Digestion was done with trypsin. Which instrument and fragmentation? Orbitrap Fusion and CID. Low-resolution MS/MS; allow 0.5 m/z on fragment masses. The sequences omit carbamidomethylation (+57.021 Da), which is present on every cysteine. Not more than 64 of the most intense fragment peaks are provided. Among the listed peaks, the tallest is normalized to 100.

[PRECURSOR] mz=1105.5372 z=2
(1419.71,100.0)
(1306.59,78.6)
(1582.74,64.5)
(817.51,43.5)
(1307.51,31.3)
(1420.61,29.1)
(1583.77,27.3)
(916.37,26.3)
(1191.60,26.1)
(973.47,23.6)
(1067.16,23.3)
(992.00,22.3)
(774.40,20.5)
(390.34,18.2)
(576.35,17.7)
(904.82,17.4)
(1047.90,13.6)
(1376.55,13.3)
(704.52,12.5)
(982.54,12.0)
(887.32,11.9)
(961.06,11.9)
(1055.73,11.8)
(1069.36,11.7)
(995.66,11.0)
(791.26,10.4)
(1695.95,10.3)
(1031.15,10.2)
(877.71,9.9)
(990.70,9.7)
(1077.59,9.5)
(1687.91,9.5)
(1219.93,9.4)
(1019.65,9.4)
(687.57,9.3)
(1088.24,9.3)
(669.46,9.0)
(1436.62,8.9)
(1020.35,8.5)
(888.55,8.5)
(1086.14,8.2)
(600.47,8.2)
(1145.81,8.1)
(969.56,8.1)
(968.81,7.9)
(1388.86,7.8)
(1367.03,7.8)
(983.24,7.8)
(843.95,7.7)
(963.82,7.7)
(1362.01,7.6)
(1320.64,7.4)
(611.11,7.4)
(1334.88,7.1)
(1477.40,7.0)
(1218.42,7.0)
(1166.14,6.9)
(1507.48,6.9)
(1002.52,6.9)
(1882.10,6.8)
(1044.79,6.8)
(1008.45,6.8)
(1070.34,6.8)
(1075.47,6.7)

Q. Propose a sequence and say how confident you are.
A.
#1 LGENTLYIDCDVIQADGGTR (confident, 99%)

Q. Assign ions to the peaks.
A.
* 390.34 = y4
* 576.35 = y6
* 600.47 = a6
* 704.52 = y7
* 774.40 = b7-17
* 817.51 = y8
* 1002.52 = b9-17
* 1019.65 = b9
* 1191.60 = y11
* 1306.59 = y12
* 1307.51 = y12 M+1
* 1419.71 = y13
* 1420.61 = y13 M+1
* 1582.74 = y14
* 1583.77 = y14 M+1
* 1687.91 = b15-18
* 1695.95 = y15

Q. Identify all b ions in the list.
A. b9.

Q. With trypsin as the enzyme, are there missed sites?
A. Zero missed sites.